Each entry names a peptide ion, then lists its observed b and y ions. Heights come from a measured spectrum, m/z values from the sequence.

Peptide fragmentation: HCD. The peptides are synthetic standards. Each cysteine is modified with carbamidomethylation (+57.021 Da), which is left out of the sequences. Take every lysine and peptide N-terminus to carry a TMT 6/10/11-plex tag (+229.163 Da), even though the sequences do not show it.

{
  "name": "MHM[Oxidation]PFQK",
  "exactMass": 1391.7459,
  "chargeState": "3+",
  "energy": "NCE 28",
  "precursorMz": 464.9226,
  "peaks": {"249.638": [17, "b_2^2+"], "252.671": [1, "y_2^2+"], "323.156": [52, "b_3^2+"], "326.205": [7, "y_3^2+"], "361.211": [8, "b_1"], "371.683": [7, "b_4^2+"], "374.731": [100, "y_4^2+"], "376.276": [50, "y_1"], "445.217": [12, "b_5^2+"], "448.249": [9, "y_5^2+"], "498.270": [37, "b_2"], "504.334": [97, "y_2"], "645.305": [53, "b_3"], "651.403": [38, "y_3"], "748.456": [72, "y_4"]}
}

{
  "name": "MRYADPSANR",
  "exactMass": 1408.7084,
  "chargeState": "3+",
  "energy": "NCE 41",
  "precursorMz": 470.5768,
  "peaks": {"175.119": [43, "y_1"], "259.160": [25, "b_2^2+"], "272.646": [4, "y_5^2+"], "289.162": [3, "y_2"], "340.691": [7, "b_3^2+"], "360.199": [11, "y_3"], "361.211": [8, "b_1"], "376.210": [8, "b_4^2+"], "433.723": [75, "b_5^2+"], "447.231": [18, "y_4"], "482.250": [4, "b_6^2+"], "525.766": [4, "b_7^2+"], "544.284": [100, "y_5"], "659.311": [3, "y_6"], "751.412": [3, "b_4"], "866.439": [6, "b_5"], "893.411": [3, "y_8"]}
}

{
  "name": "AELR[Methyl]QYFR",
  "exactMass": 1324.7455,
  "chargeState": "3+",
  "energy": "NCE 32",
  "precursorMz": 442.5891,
  "peaks": {"175.119": [23, "y_1"], "301.207": [8, "b_1"], "322.187": [6, "y_2"], "357.229": [9, "b_4^2+"], "421.258": [13, "b_5^2+"], "430.250": [51, "b_2"], "448.759": [100, "y_6^2+"], "485.251": [14, "y_3"], "502.790": [18, "b_6^2+"], "513.280": [5, "y_7^2+"], "543.334": [8, "b_3"], "576.324": [16, "b_7^2+"], "613.309": [18, "y_4"]}
}

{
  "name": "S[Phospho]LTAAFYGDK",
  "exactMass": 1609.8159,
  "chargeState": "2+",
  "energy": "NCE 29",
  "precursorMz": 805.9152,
  "peaks": {"376.276": [100, "y_1"], "397.169": [32, "b_1"], "491.303": [8, "y_2"], "510.253": [4, "b_2"], "548.324": [29, "y_3"], "611.300": [3, "b_3"], "682.337": [9, "b_4"], "711.387": [29, "y_4"], "753.375": [15, "b_5"], "858.456": [28, "y_5"], "900.443": [8, "b_6"], "929.493": [21, "y_6"], "1000.530": [16, "y_7"], "1063.506": [4, "b_7"], "1101.578": [13, "y_8"], "1214.662": [12, "y_9"], "1235.555": [10, "b_9"]}
}

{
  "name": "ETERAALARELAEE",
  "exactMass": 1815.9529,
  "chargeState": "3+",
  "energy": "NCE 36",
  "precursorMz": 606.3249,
  "peaks": {"148.060": [60, "y_1"], "277.103": [14, "y_2"], "348.140": [9, "y_3"], "359.213": [49, "b_1"], "373.206": [100, "b_4^2+"], "408.724": [14, "b_5^2+"], "444.243": [17, "b_6^2+"], "460.260": [23, "b_2"], "500.785": [23, "b_7^2+"], "536.303": [20, "b_8^2+"], "589.303": [60, "b_3"], "614.354": [9, "b_9^2+"], "614.836": [74, "y_11^2+"], "679.357": [11, "y_12^2+"], "729.881": [34, "y_13^2+"], "746.368": [9, "y_6"], "817.405": [26, "y_7"], "835.457": [6, "b_13^2+"], "930.489": [20, "y_8"], "1001.526": [23, "y_9"], "1072.563": [40, "y_10"]}
}

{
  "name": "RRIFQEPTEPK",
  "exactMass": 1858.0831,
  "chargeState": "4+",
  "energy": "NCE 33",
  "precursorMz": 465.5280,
  "peaks": {"237.168": [69, "y_2^2+"], "310.866": [2, "b_5^3+"], "353.880": [25, "b_6^3+"], "376.276": [43, "y_1"], "386.231": [39, "b_7^3+"], "401.766": [1, "b_4^2+"], "419.914": [11, "b_8^3+"], "462.928": [11, "b_9^3+"], "465.795": [5, "b_5^2+"], "473.328": [100, "y_2"], "530.317": [28, "b_6^2+"], "578.843": [4, "b_7^2+"], "602.371": [3, "y_3"], "629.367": [16, "b_8^2+"], "693.888": [17, "b_9^2+"]}
}

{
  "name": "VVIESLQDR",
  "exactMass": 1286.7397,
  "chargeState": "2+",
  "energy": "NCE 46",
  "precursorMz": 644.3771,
  "peaks": {"175.119": [100, "y_1"], "266.148": [3, "y_4^2+"], "290.146": [7, "y_2"], "329.239": [61, "b_1"], "418.204": [4, "y_3"], "428.307": [61, "b_2"], "531.289": [5, "y_4"], "541.391": [31, "b_3"], "618.321": [22, "y_5"], "670.434": [36, "b_4"], "747.363": [5, "y_6"], "757.466": [18, "b_5"], "860.447": [6, "y_7"], "959.516": [11, "y_8"]}
}

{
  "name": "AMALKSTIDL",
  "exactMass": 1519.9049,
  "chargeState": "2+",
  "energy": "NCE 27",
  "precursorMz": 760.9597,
  "peaks": {"301.207": [7, "b_1"], "432.248": [4, "b_2"], "487.317": [9, "b_5^2+"], "503.285": [4, "b_3"], "530.833": [5, "b_6^2+"], "581.357": [16, "b_7^2+"], "616.369": [3, "b_4"], "637.899": [37, "b_8^2+"], "695.412": [100, "b_9^2+"], "905.551": [2, "y_6"], "1018.635": [2, "y_7"], "1089.672": [2, "y_8"], "1220.712": [3, "y_9"]}
}